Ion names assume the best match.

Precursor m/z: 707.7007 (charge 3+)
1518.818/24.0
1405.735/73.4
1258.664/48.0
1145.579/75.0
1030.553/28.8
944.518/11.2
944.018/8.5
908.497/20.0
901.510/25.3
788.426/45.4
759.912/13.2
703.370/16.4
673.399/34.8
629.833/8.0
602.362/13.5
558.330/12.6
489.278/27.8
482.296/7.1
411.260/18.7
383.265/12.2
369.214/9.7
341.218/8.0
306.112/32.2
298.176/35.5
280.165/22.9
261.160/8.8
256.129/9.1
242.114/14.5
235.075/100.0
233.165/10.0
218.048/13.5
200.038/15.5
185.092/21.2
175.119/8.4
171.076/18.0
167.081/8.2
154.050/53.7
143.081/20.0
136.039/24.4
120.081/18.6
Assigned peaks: y1+ 175.12; y4+ 489.28; y5+ 602.36; y6+ 673.40; y7+ 788.43; y8+ 901.51; y9+ 1030.55; y10+ 1145.58; y11+ 1258.66; y11++ 629.83; y12+ 1405.74; y12++ 703.37; y13+ 1518.82; y13++ 759.91; y16++ 908.50; y17++ 944.02; b2+ 235.08; b3+ 306.11; b2-CH4SO+ 171.08; b3-CH4SO+ 242.11; internal PS-H2O 167.08; internal PS 185.09; internal IF-CO 233.17; internal APS 256.13; internal IF 261.16; internal PSI-H2O 280.17; internal PSI 298.18; internal APSI 369.21; internal PSII 411.26; internal PSIIF 558.33; imm. F 120.08; y17++ isotope 944.52
Peptide: SM(ox)APSIIFIDEIDAIGKER
Probability correct: 0.99
Alternative assignments: none in contention
Modifications: oxidation on M2; Elemental formula: C93H153N23O31S; Matched intensity: 84%; Cleavages seen: 13 of 18; Source protein: Mitochondrial inner membrane m-AAA protease component YTA10 (AFG3, P39925); Location: 378-396; Species: Saccharomyces cerevisiae; Residues the ladder does not order: S1-M2, P4-I6, G16-E18

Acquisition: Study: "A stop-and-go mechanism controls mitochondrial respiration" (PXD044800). Organism of origin: Saccharomyces cerevisiae. Sample conditions: material: mitochondria. Cleavage enzyme: trypsin. Run on Orbitrap Exploris 480.